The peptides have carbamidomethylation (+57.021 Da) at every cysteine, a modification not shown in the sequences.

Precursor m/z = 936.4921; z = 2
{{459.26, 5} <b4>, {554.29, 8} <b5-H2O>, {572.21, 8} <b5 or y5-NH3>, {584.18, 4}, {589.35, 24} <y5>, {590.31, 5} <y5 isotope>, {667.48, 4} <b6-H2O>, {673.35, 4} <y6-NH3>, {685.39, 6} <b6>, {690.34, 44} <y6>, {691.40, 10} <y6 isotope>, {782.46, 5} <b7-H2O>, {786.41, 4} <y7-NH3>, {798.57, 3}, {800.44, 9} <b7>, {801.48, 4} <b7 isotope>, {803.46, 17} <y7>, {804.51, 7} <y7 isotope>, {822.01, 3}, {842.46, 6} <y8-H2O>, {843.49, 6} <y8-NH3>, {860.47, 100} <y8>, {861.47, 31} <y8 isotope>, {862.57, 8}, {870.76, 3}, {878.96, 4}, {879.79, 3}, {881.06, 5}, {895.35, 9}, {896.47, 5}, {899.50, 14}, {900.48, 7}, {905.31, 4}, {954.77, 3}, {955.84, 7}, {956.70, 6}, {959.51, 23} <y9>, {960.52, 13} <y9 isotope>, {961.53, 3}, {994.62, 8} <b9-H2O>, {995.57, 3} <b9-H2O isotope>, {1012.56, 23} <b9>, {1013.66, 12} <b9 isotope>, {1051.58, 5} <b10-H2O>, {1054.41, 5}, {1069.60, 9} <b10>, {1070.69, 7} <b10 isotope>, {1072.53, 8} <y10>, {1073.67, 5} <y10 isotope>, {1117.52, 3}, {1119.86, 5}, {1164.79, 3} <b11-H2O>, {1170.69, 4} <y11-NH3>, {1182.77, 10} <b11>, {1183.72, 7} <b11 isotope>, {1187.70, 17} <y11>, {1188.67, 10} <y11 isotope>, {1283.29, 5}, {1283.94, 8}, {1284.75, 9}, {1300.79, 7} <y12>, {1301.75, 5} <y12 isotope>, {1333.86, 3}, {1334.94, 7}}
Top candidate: EITDIIDLVGLTGNENR (confident)
Mods: none
Elemental formula: C79H134N22O30
Calculated monoisotopic mass: 1870.9636 Da
Share of listed intensity explained: 78%
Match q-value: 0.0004

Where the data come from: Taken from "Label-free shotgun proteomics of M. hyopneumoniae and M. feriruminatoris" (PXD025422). The study covers Mesomycoplasma hyopneumoniae 232 and Mycoplasma feriruminatoris. Sample conditions: strain: 232; material: cells; medium: Hayflick medium without glucose with 0.5% sodium pyruvate; time: 48 h growth. Digestion protease: trypsin. The fragmentation method was CID, and the measurements were made on LTQ Orbitrap Velos. Low-resolution MS/MS; allow 0.5 m/z on fragment masses.